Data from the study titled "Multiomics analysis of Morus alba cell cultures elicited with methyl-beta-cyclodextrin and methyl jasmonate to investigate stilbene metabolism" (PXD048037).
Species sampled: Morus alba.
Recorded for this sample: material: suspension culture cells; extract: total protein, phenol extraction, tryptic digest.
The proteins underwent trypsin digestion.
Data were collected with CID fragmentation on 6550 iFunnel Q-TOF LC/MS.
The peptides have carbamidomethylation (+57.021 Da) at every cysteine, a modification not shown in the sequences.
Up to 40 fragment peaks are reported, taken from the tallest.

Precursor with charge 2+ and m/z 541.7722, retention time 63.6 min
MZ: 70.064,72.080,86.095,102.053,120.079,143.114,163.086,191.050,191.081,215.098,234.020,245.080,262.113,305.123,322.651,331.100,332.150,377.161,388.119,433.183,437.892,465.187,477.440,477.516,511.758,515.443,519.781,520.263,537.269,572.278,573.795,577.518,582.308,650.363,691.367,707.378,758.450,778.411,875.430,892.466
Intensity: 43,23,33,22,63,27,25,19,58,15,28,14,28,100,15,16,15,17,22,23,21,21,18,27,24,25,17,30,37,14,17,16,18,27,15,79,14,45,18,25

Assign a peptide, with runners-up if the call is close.
[Carbamyl]-FNAGLNFTR, probability 90%

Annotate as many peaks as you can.
305.123: b(2); 707.378: y(6); 120.079: Imm-F; 191.081: b(1); 778.411: y(7); 537.269: y(4); 86.095: Imm-L/I; 650.363: y(5); 892.466: y(8); 163.086: a(1); 433.183: b(4); 875.430: y(8)-NH3

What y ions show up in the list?
y4, y5, y6, y7 and y8.

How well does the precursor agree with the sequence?
Calc. m/z 541.7725, error -0.6 ppm.